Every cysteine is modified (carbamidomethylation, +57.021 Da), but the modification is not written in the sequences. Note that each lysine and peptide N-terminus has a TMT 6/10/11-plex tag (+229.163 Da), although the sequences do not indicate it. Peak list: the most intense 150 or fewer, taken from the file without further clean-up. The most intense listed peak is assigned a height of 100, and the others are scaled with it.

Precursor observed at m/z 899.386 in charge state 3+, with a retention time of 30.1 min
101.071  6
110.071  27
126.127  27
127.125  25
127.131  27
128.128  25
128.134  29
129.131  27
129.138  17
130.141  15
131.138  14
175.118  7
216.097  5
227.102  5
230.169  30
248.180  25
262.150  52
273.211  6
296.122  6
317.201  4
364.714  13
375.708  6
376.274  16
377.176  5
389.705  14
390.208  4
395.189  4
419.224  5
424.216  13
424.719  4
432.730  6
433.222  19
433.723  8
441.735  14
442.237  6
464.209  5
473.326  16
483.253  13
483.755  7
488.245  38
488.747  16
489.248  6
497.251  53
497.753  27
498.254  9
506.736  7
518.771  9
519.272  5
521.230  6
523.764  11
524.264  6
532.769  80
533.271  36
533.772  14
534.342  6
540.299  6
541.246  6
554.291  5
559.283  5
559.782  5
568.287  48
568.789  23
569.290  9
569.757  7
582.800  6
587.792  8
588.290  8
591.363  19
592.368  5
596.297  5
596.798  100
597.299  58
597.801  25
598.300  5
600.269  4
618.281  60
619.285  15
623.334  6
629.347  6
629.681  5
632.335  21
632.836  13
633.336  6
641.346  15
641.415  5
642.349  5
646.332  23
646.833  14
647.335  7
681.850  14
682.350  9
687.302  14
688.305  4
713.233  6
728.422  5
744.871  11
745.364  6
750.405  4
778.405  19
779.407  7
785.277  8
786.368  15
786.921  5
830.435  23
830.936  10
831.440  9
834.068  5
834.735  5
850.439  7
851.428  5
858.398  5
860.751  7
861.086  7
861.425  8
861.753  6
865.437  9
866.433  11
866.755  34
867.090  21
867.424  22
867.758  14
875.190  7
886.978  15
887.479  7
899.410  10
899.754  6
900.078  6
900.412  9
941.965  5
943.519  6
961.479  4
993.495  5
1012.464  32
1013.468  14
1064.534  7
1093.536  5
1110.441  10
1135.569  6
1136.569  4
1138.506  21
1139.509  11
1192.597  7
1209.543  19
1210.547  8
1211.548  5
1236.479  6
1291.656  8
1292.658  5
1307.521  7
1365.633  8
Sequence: YFTHSQAAGVAGS[+79.9663]PEVS[+79.9663]PGSDSR
Estimated confidence: 0.90
Also possible: -
Mods: phosphorylation on S13 and phosphorylation on S17 | Molecular formula: C106[13C]4H169N30[15N]O44P2 | Calculated monoisotopic mass: 2695.1519 Da | Share of listed intensity explained: 68% | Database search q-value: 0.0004 | Protein: Si:dkey-46g23.1 (tnrc6bb.1, A0A286YB96) | Protein positions: 1360-1382 | Taxon: Danio rerio | Measured neutral mass: 2695.136 Da
Annotation:
mz,ion
175.12,y_1
262.15,y_2
377.18,y_3
464.21,y_4
521.23,y_5
618.28,y_6
785.28,y_7
1110.44,y_10
540.30,b_2
641.35,b_3
778.41,b_4
389.71,b_4^2
865.44,b_5
433.22,b_5^2
993.50,b_6
497.25,b_6^2
1064.53,b_7
532.77,b_7^2
1135.57,b_8
568.29,b_8^2
1192.60,b_9
596.80,b_9^2
1291.66,b_10
646.33,b_10^2
681.85,b_11^2
600.27,y_6-H2O
687.30,y_7-H3PO4
786.37,y_8-H3PO4
1012.46,y_10-H3PO4
506.74,y_10-H3PO4^2
1236.48,y_12-H3PO4
1307.52,y_13-H3PO4
623.33,b_3-H2O
424.22,b_5-H2O^2
488.25,b_6-H2O^2
523.76,b_7-H2O^2
559.28,b_8-H2O^2
587.79,b_9-H2O^2
588.29,b_9-NH3^2
744.87,b_13-H3PO4^2
750.41,a_4
216.10,internal SQ
227.10,internal PE
101.07,imm. Q
110.07,imm. H
230.17,tag ion
126.13,reporter ion
127.13,reporter ion
127.13,reporter ion
128.13,reporter ion
128.13,reporter ion
129.13,reporter ion
129.14,reporter ion
130.14,reporter ion
131.14,reporter ion
390.21,b_4^2 M+1
424.72,b_5-H2O^2 M+1
433.72,b_5^2 M+1
488.75,b_6-H2O^2 M+1
489.25,b_6-H2O^2 M+2
497.75,b_6^2 M+1
498.25,b_6^2 M+2
524.26,b_7-H2O^2 M+1
533.27,b_7^2 M+1
533.77,b_7^2 M+2
559.78,b_8-H2O^2 M+1
568.79,b_8^2 M+1
569.29,b_8^2 M+2
597.30,b_9^2 M+1
597.80,b_9^2 M+2
598.30,b_9^2 M+3
619.29,y_6 M+1
642.35,b_3 M+1
646.83,b_10^2 M+1
647.34,b_10^2 M+2
682.35,b_11^2 M+1
688.31,y_7-H3PO4 M+1
779.41,b_4 M+1
1013.47,y_10-H3PO4 M+1
1136.57,b_8 M+1
1292.66,b_10 M+1

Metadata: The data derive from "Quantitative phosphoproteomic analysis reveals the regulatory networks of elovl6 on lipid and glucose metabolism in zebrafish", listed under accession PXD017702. Sample origin: Danio rerio. Liver lysis in 8 M urea, trypsin digestion, TMT labelling and pooling, high-pH reverse-phase fractionation into 6 fractions, IMAC phosphopeptide enrichment; nanoLC (EASY-nLC 1000) Q Exactive Plus DDA, HCD. Sample conditions: material: liver; extract: IMAC phosphopeptide enrichment; tmt mix: wild type and elovl6 knockout livers. The digest was prepared with trypsin. Acquired on Q Exactive Plus with HCD.